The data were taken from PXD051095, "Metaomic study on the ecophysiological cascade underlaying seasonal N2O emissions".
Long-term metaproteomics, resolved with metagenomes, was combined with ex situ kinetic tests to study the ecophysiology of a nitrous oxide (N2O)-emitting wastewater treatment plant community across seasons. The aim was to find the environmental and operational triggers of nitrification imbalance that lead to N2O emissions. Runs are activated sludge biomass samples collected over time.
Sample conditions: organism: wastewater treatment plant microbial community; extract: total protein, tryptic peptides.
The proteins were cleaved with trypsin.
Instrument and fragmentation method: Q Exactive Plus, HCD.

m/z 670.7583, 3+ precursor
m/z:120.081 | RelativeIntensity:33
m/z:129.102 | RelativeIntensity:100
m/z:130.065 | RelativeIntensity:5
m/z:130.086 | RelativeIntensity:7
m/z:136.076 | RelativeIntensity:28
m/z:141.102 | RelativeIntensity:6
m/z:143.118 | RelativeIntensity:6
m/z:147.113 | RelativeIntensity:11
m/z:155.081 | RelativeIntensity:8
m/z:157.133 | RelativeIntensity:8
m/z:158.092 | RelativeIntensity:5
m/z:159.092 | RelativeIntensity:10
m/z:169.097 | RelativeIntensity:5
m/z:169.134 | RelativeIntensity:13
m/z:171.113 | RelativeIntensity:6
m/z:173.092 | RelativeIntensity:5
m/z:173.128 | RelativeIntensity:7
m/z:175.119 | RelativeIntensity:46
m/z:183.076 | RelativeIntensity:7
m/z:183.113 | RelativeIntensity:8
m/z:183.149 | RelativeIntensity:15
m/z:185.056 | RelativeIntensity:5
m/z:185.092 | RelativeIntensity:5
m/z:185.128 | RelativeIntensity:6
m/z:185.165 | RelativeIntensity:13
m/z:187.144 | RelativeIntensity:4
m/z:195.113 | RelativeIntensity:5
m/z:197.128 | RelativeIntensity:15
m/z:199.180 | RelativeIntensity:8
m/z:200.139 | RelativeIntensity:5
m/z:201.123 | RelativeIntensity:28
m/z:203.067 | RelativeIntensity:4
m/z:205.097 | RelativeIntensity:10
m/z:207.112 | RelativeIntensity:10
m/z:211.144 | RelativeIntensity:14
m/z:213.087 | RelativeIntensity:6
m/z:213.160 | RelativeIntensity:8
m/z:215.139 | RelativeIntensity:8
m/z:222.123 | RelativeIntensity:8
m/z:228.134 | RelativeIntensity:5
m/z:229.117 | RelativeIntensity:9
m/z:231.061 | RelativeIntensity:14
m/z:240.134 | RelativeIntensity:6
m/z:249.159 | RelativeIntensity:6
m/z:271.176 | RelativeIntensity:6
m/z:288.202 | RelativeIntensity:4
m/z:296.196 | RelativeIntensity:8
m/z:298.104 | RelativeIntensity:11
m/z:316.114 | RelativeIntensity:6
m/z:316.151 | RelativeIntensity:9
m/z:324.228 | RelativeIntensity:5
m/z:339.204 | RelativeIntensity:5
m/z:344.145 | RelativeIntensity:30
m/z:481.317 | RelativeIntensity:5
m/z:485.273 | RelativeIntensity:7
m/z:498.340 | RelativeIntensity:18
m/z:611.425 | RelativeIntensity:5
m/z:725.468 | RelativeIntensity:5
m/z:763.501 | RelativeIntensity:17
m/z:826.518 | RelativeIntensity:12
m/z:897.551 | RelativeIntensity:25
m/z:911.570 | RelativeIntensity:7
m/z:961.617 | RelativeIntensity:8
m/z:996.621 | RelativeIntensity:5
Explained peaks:
175.119 y1 +R
288.202 y2 +I
961.617 y9
481.317 y9(2+)
763.501 y14(2+)
229.117 b2 +DL
485.273 b4 +KQ
158.092 y1-17
271.176 y2-17
339.204 b3-18
201.123 a2
Top hit: DLKQPVVLRPLPGLPVIR
Confidence: 90%
Close rivals: n/a
Elemental formula: C94H164N26O22 | Monoisotopic mass: 2009.2514 Da | Mass error: +0.9 ppm | Intensity explained: 19% | Backbone bonds with an ion: 5 of 17 | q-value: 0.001 | Residues whose order the peaks leave open: D1-L2, K3-Q4, P5-R9, P10-V16